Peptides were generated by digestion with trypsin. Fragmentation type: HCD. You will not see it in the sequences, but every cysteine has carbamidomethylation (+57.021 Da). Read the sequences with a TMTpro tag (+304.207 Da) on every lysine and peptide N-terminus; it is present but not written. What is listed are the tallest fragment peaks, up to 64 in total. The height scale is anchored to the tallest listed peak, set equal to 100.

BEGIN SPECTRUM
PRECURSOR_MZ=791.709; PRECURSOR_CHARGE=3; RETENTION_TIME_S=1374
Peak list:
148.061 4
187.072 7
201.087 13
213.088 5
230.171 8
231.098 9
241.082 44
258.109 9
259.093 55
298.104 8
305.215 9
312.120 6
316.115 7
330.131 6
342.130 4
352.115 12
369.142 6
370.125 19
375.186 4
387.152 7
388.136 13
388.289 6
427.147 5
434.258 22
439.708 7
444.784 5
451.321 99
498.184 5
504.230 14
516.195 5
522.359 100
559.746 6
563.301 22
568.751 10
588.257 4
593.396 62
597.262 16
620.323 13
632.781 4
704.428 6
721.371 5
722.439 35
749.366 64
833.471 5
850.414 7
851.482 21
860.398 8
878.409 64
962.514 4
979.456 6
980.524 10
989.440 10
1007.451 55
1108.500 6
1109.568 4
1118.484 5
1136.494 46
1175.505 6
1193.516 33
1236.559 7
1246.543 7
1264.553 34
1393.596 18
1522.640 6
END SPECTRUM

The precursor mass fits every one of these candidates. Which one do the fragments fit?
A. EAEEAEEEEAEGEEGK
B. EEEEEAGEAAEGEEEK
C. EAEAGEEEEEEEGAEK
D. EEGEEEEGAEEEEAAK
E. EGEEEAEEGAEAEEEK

D, which is EEGEEEEGAEEEEAAK. The counts of b and y ions that match are 2 for A, 3 for B, 2 for C, 18 for D and 7 for E.

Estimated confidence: firm, 99%
Fragment matches:
m/z 187.072: EG internal
m/z 201.087: AE internal
m/z 231.098: EE-CO internal
m/z 241.082: EE-H2O internal
m/z 258.109: EGA internal
m/z 259.093: EE internal
m/z 298.104: EGE-H2O internal
m/z 305.215: whole tag
m/z 312.120: AEE-H2O internal
m/z 316.115: EGE internal
m/z 330.131: AEE internal
m/z 370.125: EEE-H2O internal
m/z 387.152: EEGA internal
m/z 388.136: EEE internal
m/z 434.258: b1
m/z 451.321: y1
m/z 522.359: y2
m/z 563.301: b2
m/z 593.396: y3
m/z 620.323: b3
m/z 704.428: y4-H2O
m/z 721.371: a4
m/z 722.439: y4
m/z 749.366: b4
m/z 833.471: y5-H2O
m/z 850.414: a5
m/z 851.482: y5
m/z 860.398: b5-H2O
m/z 878.409: b5
m/z 962.514: y6-H2O
m/z 979.456: a6
m/z 980.524: y6
m/z 989.440: b6-H2O
m/z 1007.451: b6
m/z 1108.500: a7
m/z 1109.568: y7
m/z 1118.484: b7-H2O
m/z 1136.494: b7
m/z 1175.505: b8-H2O
m/z 1193.516: b8
m/z 1236.559: a9
m/z 1246.543: b9-H2O
m/z 1264.553: b9
m/z 1393.596: b10
m/z 1522.640: b11